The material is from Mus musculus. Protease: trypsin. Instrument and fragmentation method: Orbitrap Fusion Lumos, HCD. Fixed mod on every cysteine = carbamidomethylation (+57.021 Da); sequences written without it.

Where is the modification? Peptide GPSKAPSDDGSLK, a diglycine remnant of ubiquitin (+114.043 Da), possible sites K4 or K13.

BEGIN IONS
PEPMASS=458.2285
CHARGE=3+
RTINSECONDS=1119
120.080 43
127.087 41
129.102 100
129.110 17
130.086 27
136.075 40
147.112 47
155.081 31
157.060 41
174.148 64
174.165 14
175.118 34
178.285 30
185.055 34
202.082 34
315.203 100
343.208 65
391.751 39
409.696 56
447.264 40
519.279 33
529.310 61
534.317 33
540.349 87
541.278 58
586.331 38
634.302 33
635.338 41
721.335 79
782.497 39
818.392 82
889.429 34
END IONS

The site is K4: GPSK(+114.04)APSDDGSLK. On the basis of y8++ at 409.696, y7+ at 721.335 and y8+ at 818.392, the site that fits is K4, not K13.

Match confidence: secure, 99%
Labelled peaks: a2+ 127.087, y1-H2O+ 129.102, y1-NH3+ 130.086, y1+ 147.112, b2+ 155.081, y8++ 409.696, y5+ 519.279, y6+ 634.302, y7+ 721.335, y8+ 818.392, y9+ 889.429